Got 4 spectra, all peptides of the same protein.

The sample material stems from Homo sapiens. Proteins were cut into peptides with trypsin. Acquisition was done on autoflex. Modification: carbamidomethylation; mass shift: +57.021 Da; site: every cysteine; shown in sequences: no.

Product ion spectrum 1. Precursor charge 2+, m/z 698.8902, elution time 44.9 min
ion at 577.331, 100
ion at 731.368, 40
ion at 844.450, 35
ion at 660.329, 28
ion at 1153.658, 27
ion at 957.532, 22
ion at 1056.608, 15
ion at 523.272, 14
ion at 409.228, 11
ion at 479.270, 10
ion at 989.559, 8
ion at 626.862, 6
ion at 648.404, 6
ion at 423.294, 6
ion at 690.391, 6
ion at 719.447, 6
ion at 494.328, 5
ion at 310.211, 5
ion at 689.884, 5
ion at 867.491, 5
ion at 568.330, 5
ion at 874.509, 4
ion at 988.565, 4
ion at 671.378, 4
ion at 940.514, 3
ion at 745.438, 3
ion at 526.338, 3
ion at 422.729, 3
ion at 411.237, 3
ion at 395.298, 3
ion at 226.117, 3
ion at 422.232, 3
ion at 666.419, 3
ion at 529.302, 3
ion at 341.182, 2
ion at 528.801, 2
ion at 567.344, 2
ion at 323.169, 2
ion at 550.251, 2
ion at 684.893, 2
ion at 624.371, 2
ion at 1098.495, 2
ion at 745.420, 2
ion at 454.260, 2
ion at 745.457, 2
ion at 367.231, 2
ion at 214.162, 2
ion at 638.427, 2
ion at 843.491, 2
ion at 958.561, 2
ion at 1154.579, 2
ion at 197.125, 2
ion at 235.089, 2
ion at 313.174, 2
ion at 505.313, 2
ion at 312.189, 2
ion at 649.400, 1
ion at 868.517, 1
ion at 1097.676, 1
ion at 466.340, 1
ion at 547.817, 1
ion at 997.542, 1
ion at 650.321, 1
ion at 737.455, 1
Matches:
#1 GSVPVLLAHNPHR, probability 99%
Identified fragments:
ion at 577.331, 100 = y(10)++
ion at 731.368, 40 = y(6)
ion at 844.450, 35 = y(7)
ion at 660.329, 28 = y(5)
ion at 1153.658, 27 = y(10)
ion at 957.532, 22 = y(8)
ion at 1056.608, 15 = y(9)
ion at 523.272, 14 = y(4)
ion at 409.228, 11 = y(3)
ion at 479.270, 10 = y(8)++
ion at 989.559, 8 = none
ion at 626.862, 6 = y(11)++
ion at 648.404, 6 = b(7)-H2O
ion at 423.294, 6 = int. PVLL
ion at 690.391, 6 = parent-H2O++ isotope
ion at 719.447, 6 = b(8)-H2O
ion at 494.328, 5 = int. PVLLA
ion at 310.211, 5 = int. PVL
ion at 689.884, 5 = parent-H2O++
ion at 867.491, 5 = none
ion at 568.330, 5 = none
ion at 874.509, 4 = b(9)
ion at 988.565, 4 = b(10)
ion at 671.378, 4 = none
ion at 940.514, 3 = y(8)-NH3
ion at 745.438, 3 = none
ion at 526.338, 3 = none
ion at 422.729, 3 = y(7)++
ion at 411.237, 3 = none
ion at 395.298, 3 = none
ion at 226.117, 3 = b(3)-H2O
ion at 422.232, 3 = b(5)-H2O
ion at 666.419, 3 = b(7)
ion at 529.302, 3 = y(9)++ isotope
ion at 341.182, 2 = b(4)
ion at 528.801, 2 = y(9)++
ion at 567.344, 2 = none
ion at 323.169, 2 = b(4)-H2O
ion at 550.251, 2 = none
ion at 684.893, 2 = none
ion at 624.371, 2 = none
ion at 1098.495, 2 = none
ion at 745.420, 2 = none
ion at 454.260, 2 = none
ion at 745.457, 2 = none
ion at 367.231, 2 = none
ion at 214.162, 2 = none
ion at 638.427, 2 = none
ion at 843.491, 2 = none
ion at 958.561, 2 = none
ion at 1154.579, 2 = none
ion at 197.125, 2 = none
ion at 235.089, 2 = none
ion at 313.174, 2 = none
ion at 505.313, 2 = none
ion at 312.189, 2 = none
ion at 649.400, 1 = none
ion at 868.517, 1 = none
ion at 1097.676, 1 = none
ion at 466.340, 1 = none
ion at 547.817, 1 = none
ion at 997.542, 1 = none
ion at 650.321, 1 = none
ion at 737.455, 1 = b(8)

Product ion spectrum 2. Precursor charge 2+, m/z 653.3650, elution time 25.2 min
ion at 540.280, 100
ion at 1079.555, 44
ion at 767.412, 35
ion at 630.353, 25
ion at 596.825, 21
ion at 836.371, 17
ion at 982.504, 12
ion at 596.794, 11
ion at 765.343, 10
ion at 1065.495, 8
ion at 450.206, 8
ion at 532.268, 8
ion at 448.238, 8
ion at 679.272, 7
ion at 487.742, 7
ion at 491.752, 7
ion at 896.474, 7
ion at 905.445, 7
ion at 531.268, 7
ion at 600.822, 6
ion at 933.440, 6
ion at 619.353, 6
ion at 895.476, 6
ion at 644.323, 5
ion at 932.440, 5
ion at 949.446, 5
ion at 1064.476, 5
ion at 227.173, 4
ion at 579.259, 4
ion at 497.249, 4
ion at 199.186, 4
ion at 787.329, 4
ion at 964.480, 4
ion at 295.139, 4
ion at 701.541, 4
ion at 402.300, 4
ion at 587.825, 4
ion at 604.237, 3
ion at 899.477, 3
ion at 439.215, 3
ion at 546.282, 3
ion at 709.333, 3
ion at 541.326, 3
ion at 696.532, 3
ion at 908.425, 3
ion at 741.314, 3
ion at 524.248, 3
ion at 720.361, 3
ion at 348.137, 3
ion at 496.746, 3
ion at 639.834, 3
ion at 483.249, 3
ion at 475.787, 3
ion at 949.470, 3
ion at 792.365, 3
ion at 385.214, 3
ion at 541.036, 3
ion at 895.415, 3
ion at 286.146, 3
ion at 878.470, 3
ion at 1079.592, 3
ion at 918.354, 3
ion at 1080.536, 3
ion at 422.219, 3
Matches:
#1 LLPSQHNDIIR, probability 99%
Identified fragments:
ion at 540.280, 100 = y(9)++
ion at 1079.555, 44 = y(9)
ion at 767.412, 35 = y(6)
ion at 630.353, 25 = y(5)
ion at 596.825, 21 = y(10)++
ion at 836.371, 17 = none
ion at 982.504, 12 = y(8)
ion at 596.794, 11 = none
ion at 765.343, 10 = none
ion at 1065.495, 8 = none
ion at 450.206, 8 = int. PSQH
ion at 532.268, 8 = none
ion at 448.238, 8 = y(7)++
ion at 679.272, 7 = int. PSQHND
ion at 487.742, 7 = none
ion at 491.752, 7 = y(8)++
ion at 896.474, 7 = none
ion at 905.445, 7 = b(8)
ion at 531.268, 7 = y(9)-H2O++
ion at 600.822, 6 = none
ion at 933.440, 6 = none
ion at 619.353, 6 = none
ion at 895.476, 6 = y(7)
ion at 644.323, 5 = none
ion at 932.440, 5 = none
ion at 949.446, 5 = none
ion at 1064.476, 5 = none
ion at 227.173, 4 = b(2)
ion at 579.259, 4 = none
ion at 497.249, 4 = none
ion at 199.186, 4 = none
ion at 787.329, 4 = none
ion at 964.480, 4 = y(8)-H2O
ion at 295.139, 4 = none
ion at 701.541, 4 = none
ion at 402.300, 4 = none
ion at 587.825, 4 = y(10)-H2O++
ion at 604.237, 3 = none
ion at 899.477, 3 = none
ion at 439.215, 3 = none
ion at 546.282, 3 = none
ion at 709.333, 3 = none
ion at 541.326, 3 = none
ion at 696.532, 3 = none
ion at 908.425, 3 = none
ion at 741.314, 3 = none
ion at 524.248, 3 = none
ion at 720.361, 3 = none
ion at 348.137, 3 = none
ion at 496.746, 3 = none
ion at 639.834, 3 = none
ion at 483.249, 3 = y(8)-NH3++
ion at 475.787, 3 = none
ion at 949.470, 3 = none
ion at 792.365, 3 = none
ion at 385.214, 3 = none
ion at 541.036, 3 = none
ion at 895.415, 3 = none
ion at 286.146, 3 = none
ion at 878.470, 3 = none
ion at 1079.592, 3 = none
ion at 918.354, 3 = none
ion at 1080.536, 3 = none
ion at 422.219, 3 = none

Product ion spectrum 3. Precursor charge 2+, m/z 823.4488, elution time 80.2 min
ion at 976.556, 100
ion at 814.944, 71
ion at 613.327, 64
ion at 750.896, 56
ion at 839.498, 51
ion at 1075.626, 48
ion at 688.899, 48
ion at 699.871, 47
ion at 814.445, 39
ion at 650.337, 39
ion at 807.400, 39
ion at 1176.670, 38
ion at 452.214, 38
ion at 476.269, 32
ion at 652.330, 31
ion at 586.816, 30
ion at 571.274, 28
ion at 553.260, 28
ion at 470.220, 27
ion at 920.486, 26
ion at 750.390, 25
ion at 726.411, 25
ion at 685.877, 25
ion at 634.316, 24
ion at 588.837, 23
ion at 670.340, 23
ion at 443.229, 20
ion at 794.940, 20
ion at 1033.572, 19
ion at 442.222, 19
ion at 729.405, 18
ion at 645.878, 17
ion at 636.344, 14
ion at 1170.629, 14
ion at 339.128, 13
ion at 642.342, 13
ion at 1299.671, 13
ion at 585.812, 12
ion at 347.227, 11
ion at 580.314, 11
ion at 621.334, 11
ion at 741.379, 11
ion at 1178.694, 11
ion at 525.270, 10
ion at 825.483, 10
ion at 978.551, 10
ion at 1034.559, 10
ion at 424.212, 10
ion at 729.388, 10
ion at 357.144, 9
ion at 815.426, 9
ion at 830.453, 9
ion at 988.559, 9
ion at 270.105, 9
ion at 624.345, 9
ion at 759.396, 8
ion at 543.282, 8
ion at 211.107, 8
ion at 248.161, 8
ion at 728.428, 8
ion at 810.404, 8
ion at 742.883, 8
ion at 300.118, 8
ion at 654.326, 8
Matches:
#1 GPDSLTVHLIHEVTK, probability 99%
Identified fragments:
ion at 976.556, 100 = y(8)
ion at 814.944, 71 = parent-NH3++
ion at 613.327, 64 = y(5)
ion at 750.896, 56 = none
ion at 839.498, 51 = y(7)
ion at 1075.626, 48 = y(9)
ion at 688.899, 48 = y(12)++
ion at 699.871, 47 = b(13)++
ion at 814.445, 39 = parent-H2O++
ion at 650.337, 39 = b(12)++
ion at 807.400, 39 = b(8)
ion at 1176.670, 38 = y(10)
ion at 452.214, 38 = b(5)-H2O
ion at 476.269, 32 = y(4)
ion at 652.330, 31 = b(7)-H2O
ion at 586.816, 30 = none
ion at 571.274, 28 = b(6)
ion at 553.260, 28 = b(6)-H2O
ion at 470.220, 27 = b(5)
ion at 920.486, 26 = b(9)
ion at 750.390, 25 = b(14)++
ion at 726.411, 25 = y(6)
ion at 685.877, 25 = none
ion at 634.316, 24 = none
ion at 588.837, 23 = y(10)++
ion at 670.340, 23 = b(7)
ion at 443.229, 20 = none
ion at 794.940, 20 = y(14)++
ion at 1033.572, 19 = b(10)
ion at 442.222, 19 = none
ion at 729.405, 18 = none
ion at 645.878, 17 = none
ion at 636.344, 14 = none
ion at 1170.629, 14 = b(11)
ion at 339.128, 13 = b(4)-H2O
ion at 642.342, 13 = a(7)
ion at 1299.671, 13 = b(12)
ion at 585.812, 12 = b(11)++
ion at 347.227, 11 = y(3)
ion at 580.314, 11 = none
ion at 621.334, 11 = none
ion at 741.379, 11 = b(14)-H2O++
ion at 1178.694, 11 = none
ion at 525.270, 10 = none
ion at 825.483, 10 = none
ion at 978.551, 10 = none
ion at 1034.559, 10 = none
ion at 424.212, 10 = none
ion at 729.388, 10 = none
ion at 357.144, 9 = b(4)
ion at 815.426, 9 = none
ion at 830.453, 9 = none
ion at 988.559, 9 = none
ion at 270.105, 9 = b(3)
ion at 624.345, 9 = none
ion at 759.396, 8 = none
ion at 543.282, 8 = none
ion at 211.107, 8 = none
ion at 248.161, 8 = y(2)
ion at 728.428, 8 = none
ion at 810.404, 8 = none
ion at 742.883, 8 = none
ion at 300.118, 8 = int. PDS
ion at 654.326, 8 = none

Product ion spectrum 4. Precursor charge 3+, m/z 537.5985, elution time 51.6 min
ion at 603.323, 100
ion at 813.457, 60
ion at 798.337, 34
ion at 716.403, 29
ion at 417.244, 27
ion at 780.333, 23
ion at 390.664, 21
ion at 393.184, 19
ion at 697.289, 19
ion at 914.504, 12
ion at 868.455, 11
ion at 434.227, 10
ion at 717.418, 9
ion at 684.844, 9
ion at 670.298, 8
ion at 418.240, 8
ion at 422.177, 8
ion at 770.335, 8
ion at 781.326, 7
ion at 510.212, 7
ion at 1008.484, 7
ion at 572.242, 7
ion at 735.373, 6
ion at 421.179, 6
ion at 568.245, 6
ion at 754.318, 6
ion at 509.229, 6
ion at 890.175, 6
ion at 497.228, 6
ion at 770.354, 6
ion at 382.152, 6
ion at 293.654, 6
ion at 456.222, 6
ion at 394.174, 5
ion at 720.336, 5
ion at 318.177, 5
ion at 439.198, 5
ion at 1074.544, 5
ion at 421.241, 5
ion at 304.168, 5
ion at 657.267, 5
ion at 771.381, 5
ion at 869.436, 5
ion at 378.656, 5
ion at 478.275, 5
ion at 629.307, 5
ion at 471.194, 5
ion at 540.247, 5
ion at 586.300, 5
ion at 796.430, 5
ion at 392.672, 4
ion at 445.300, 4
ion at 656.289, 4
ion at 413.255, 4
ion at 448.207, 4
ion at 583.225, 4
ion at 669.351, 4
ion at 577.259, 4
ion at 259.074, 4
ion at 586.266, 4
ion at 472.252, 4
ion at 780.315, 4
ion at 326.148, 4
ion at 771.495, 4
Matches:
#1 PEGHFETPIWIER, probability 99%
Identified fragments:
ion at 603.323, 100 = y(4)
ion at 813.457, 60 = y(6)
ion at 798.337, 34 = b(7)
ion at 716.403, 29 = y(5)
ion at 417.244, 27 = y(3)
ion at 780.333, 23 = b(7)-H2O
ion at 390.664, 21 = b(7)-H2O++
ion at 393.184, 19 = a(4)
ion at 697.289, 19 = b(6)
ion at 914.504, 12 = y(7)
ion at 868.455, 11 = none
ion at 434.227, 10 = none
ion at 717.418, 9 = none
ion at 684.844, 9 = none
ion at 670.298, 8 = none
ion at 418.240, 8 = none
ion at 422.177, 8 = none
ion at 770.335, 8 = none
ion at 781.326, 7 = none
ion at 510.212, 7 = none
ion at 1008.484, 7 = b(9)
ion at 572.242, 7 = none
ion at 735.373, 6 = none
ion at 421.179, 6 = b(4)
ion at 568.245, 6 = b(5)
ion at 754.318, 6 = none
ion at 509.229, 6 = none
ion at 890.175, 6 = none
ion at 497.228, 6 = none
ion at 770.354, 6 = none
ion at 382.152, 6 = none
ion at 293.654, 6 = y(4)-NH3++
ion at 456.222, 6 = none
ion at 394.174, 5 = none
ion at 720.336, 5 = none
ion at 318.177, 5 = none
ion at 439.198, 5 = b(8)-H2O++
ion at 1074.544, 5 = none
ion at 421.241, 5 = none
ion at 304.168, 5 = none
ion at 657.267, 5 = none
ion at 771.381, 5 = none
ion at 869.436, 5 = none
ion at 378.656, 5 = none
ion at 478.275, 5 = none
ion at 629.307, 5 = none
ion at 471.194, 5 = int. EGHF
ion at 540.247, 5 = none
ion at 586.300, 5 = y(4)-NH3
ion at 796.430, 5 = y(6)-NH3
ion at 392.672, 4 = none
ion at 445.300, 4 = none
ion at 656.289, 4 = none
ion at 413.255, 4 = int. IWI
ion at 448.207, 4 = none
ion at 583.225, 4 = none
ion at 669.351, 4 = none
ion at 577.259, 4 = none
ion at 259.074, 4 = none
ion at 586.266, 4 = none
ion at 472.252, 4 = none
ion at 780.315, 4 = none
ion at 326.148, 4 = none
ion at 771.495, 4 = none

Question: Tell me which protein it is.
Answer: Neutral alpha-glucosidase AB (GANAB, Q14697).

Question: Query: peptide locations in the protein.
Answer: GPDSLTVHLIHEVTK (70-84), GSVPVLLAHNPHR (297-309), LLPSQHNDIIR (688-698), PEGHFETPIWIER (879-891).

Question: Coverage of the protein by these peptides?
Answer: That is 52 of 944 residues, so 6%.